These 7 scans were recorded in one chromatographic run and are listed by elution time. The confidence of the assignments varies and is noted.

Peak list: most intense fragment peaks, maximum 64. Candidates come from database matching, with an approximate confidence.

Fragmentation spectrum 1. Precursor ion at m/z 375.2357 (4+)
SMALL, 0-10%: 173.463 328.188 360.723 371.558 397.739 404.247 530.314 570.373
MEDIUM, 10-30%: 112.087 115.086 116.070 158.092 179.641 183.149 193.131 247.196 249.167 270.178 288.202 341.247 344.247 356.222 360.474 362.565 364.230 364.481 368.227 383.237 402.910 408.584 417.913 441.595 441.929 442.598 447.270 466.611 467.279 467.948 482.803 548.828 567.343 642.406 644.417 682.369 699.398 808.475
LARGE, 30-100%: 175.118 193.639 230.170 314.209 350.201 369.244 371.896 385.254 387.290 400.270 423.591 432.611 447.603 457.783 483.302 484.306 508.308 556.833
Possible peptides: {"(+229.16)-RPTD(+57.02)K(+229.16)PLR": 0.60}
Annotated peaks: 175.118: y1, 385.254: y3, 230.170: cleaved tag, 457.783: y5^2, 556.833: y7^2, 371.896: b5^3, 193.639: b1^2, 508.308: y6^2, 158.092: y1-17, 548.828: b5-17^2, 368.227: y3-17, 288.202: y2, 112.087: imm(R-17), 193.131: y3^2, 567.343: b3-17, 371.558: y7^3, 404.247: b6^3

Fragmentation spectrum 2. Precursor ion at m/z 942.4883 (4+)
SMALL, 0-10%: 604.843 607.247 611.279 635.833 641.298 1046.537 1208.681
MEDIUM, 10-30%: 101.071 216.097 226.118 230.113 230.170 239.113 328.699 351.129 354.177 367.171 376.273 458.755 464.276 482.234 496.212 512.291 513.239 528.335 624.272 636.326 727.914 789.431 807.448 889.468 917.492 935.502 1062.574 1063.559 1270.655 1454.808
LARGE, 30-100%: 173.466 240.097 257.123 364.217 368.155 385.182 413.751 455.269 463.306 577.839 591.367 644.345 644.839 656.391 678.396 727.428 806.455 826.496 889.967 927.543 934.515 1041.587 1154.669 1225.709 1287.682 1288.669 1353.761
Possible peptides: {"(+229.16)-LANQAVTNLAQTQQQ(+0.98)QQQQQPQQQQSQSK(+229.16)": 0.10, "(+229.16)-LANQAVTNLAQTQQQQ(+0.98)QQQQPQQQQSQSK(+229.16)": 0.10, "(+229.16)-LANQAVTNLAQTQQQQQ(+0.98)QQQPQQQQSQSK(+229.16)": 0.10, "(+229.16)-LANQAVTNLAQTQQQQQQ(+0.98)QQPQQQQSQSK(+229.16)": 0.10}
Localization is not certain.
Annotated peaks, taking the likeliest candidate: 826.496: b6, 727.428: b5, 678.396: y4, 1041.587: b8, 1225.709: b10, 463.306: y2, 1154.669: b9, 806.455: y5, 656.391: b4, 1287.682: y9, 927.543: b7, 257.123: QQ internal, 644.345: y9^2, 934.515: y6, 385.182: QQQ internal, 591.367: y3, 1353.761: b11, 376.273: y1, 226.118: QP internal, 789.431: y5-17, 1062.574: y7, 230.170: cleaved tag, 482.234: QQQP internal, 354.177: QQP internal, 917.492: y6-17, 101.071: imm(Q), 216.097: TN internal, 230.113: QT internal, 1270.655: y9-17, 513.239: QQQQ internal, 1454.808: b12, 528.335: b3, 458.755: y6-18^2, 635.833: y9-17^2, 1208.681: b10-17

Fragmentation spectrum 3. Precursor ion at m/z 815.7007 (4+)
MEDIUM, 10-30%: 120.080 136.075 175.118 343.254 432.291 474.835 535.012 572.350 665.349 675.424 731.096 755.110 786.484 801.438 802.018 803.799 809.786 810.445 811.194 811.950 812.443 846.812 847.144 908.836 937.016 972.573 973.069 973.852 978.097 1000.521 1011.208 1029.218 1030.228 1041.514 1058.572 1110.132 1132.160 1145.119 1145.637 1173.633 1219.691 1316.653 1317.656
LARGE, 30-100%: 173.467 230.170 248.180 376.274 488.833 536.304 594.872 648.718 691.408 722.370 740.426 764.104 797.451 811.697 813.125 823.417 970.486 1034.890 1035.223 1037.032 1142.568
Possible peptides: {"(+229.16)-IYK(+229.16)IPDGK(+229.16)PEN(+0.98)QFAFTGEC(+57.02)K(+229.16)": 0.95}
Annotated peaks: 764.104: b14^3, 722.370: y4, 594.872: b6^2, 648.718: b11^3, 230.170: cleaved tag, 823.417: y5, 970.486: y6, 376.274: y1, 740.426: b13^3, 536.304: y2, 813.125: b15^3, 1142.568: y16^2, 488.833: b4^2, 691.408: b12^3, 847.144: b16^3 13C, 1041.514: y7, 811.194: prec-18^4, 665.349: y3, 908.836: b18^3, 343.254: b1, 432.291: b3^2, 1317.656: y9 13C, 1110.132: b13^2, 973.069: b11^2 13C, 136.075: imm(Y), 1316.653: y9, 120.080: imm(F), 972.573: b11^2, 846.812: b16^3, 535.012: b8^3, 802.018: b8^2

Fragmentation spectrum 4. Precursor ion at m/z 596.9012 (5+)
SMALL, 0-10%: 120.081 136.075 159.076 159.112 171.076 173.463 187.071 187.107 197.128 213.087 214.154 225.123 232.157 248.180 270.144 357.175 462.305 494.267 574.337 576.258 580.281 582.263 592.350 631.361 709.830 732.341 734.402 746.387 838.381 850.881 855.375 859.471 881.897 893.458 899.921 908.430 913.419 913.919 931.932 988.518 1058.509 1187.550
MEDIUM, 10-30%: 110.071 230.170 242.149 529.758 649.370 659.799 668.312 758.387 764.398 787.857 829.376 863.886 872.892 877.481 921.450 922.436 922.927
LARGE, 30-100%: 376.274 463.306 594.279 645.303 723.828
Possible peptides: {"(+229.16)-EGNDLYHEMQQTSVIQLDGESK(+229.16) with an M+1 precursor": 0.99}
Annotated peaks: 463.306: y2, 594.279: b8^2, 376.274: y1, 723.828: b10^2, 645.303: b4, 649.370: y4, 659.799: b9^2, 921.450: b6, 764.398: y5, 787.857: b11^2, 872.892: b13-18^2, 922.927: b14-17^2, 242.149: IQ internal, 877.481: y6, 529.758: b7^2, 758.387: b5, 110.071: imm(H), 230.170: cleaved tag, 829.376: b12-18^2, 746.387: y5-18, 592.350: y3, 232.157: y2^2, 631.361: y4-18, 881.897: b13^2, 1187.550: b8, 859.471: y6-18, 1058.509: b7, 136.075: imm(Y), 187.071: GE internal, 187.107: SV internal, 838.381: b12^2, 574.337: y3-18, 159.112: SV-28 internal, 988.518: y7-17, 214.154: IQ-28 internal, 159.076: GE-28 internal, 357.175: QLD internal, 494.267: y7-18^2, 893.458: a6

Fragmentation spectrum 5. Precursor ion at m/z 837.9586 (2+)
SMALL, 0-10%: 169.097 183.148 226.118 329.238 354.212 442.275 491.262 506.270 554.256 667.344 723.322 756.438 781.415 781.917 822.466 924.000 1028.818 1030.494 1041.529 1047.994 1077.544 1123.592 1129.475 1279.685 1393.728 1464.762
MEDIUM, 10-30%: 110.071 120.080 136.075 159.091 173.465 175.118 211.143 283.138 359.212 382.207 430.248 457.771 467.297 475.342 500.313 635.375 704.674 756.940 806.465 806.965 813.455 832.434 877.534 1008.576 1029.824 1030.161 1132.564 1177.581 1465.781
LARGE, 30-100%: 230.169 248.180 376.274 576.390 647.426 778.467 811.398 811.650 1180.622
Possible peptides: {"LPAGGVGDMVMATVK(+229.16)": 0.99}
Annotated peaks: 230.169: cleaved tag, 778.467: y5, 376.274: y1, 1180.622: y9, 576.390: y3, 647.426: y4, 877.534: y6, 475.342: y2, 1008.576: y7, 382.207: PAGGV internal, 283.138: PAGG internal, 211.143: b2, 781.917: y14^2 13C, 183.148: a2, 226.118: PAG internal, 1123.592: y8, 781.415: y14^2, 667.344: b8, 1393.728: y12, 1464.762: y13, 1279.685: y10

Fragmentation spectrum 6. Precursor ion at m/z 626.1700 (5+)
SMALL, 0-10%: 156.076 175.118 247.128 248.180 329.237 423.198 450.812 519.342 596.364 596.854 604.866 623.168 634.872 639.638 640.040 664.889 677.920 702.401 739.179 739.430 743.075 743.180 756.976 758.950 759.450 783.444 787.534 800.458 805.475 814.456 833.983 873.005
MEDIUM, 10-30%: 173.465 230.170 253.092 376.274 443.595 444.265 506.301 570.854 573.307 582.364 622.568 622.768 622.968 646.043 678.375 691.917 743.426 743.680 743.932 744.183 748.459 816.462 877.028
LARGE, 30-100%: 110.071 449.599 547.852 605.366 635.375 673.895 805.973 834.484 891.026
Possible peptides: {"(+229.16)-VDEPIK(+229.16)EILDGIHN(+0.98)GHIAALK(+229.16)R": 0.98}
Annotated peaks: 605.366: y9^2, 834.484: b11^2, 805.973: b10^2, 547.852: y8^2, 673.895: y10^2, 449.599: y10^3, 635.375: b7^2, 891.026: b12^2, 110.071: imm(H), 506.301: y12^3, 691.917: b8^2, 573.307: b3, 622.768: prec-17^5, 444.265: b2, 622.968: prec-17^5 13C, 816.462: y13^2, 570.854: b6^2, 678.375: b14^3, 622.568: prec-18^5, 230.170: cleaved tag, 748.459: b9^2, 253.092: HN(+0.98) internal, 596.854: y9-17^2, 175.118: y1, 759.450: y12^2 13C, 873.005: y14^2, 758.950: y12^2, 623.168: prec-17^5 13C2, 640.040: b13^3, 519.342: y7^2, 787.534: y5, 783.444: b5, 743.075: b16^3, 329.237: b1, 423.198: DGIH internal, 450.812: y6^2

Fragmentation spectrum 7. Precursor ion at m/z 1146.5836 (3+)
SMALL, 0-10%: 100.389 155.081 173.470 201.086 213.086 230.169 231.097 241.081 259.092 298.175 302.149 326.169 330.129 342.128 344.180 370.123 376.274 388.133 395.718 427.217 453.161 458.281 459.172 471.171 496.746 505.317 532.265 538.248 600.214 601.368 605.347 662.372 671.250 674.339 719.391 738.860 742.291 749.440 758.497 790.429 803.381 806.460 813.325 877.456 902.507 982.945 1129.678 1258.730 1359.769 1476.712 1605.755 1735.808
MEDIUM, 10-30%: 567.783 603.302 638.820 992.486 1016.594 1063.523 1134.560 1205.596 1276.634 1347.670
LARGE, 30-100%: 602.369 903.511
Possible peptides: {"(+229.16)-DLFGGASDAAAAAEEEETLTEILPGFPEK(+229.16) with an M+1 precursor": 0.99}
Annotated peaks: 903.511: y6, 602.369: y3, 1205.596: b11, 1276.634: b12, 1134.560: b10, 1016.594: y7, 1347.670: b13, 1063.523: b9, 992.486: b8, 376.274: y1, 1476.712: b14, 1129.678: y8, 790.429: b6, 806.460: y5, 605.347: b3, 259.092: EE internal, 749.440: y4, 230.169: cleaved tag, 388.133: EEE internal, 241.081: EE-18 internal, 1359.769: y10, 1605.755: b15, 231.097: ET internal, 877.456: b7, 1258.730: y9, 155.081: PG internal, 370.123: EEE-18 internal, 458.281: b2, 344.180: ETL internal, 330.129: AEE internal, 662.372: b4, 201.086: AE internal, 213.086: ET-18 internal, 719.391: b5, 459.172: AEEE internal, 326.169: ETL-18 internal, 302.149: PGF internal, 505.317: y2

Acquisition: Sample source (organism): Thermochaetoides thermophila. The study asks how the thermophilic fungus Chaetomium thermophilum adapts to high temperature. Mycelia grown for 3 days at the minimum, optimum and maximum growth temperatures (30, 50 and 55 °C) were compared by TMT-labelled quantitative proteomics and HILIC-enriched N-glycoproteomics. Sample details: strain: CGMCC 3.17990; material: mycelium; medium: CCM medium; time: 3 days growth; temperature: 30, 50 and 55 °C mixed in one TMT set; fraction: 7. Enzyme: trypsin. Mass spectrometer Q Exactive Plus, fragmentation HCD.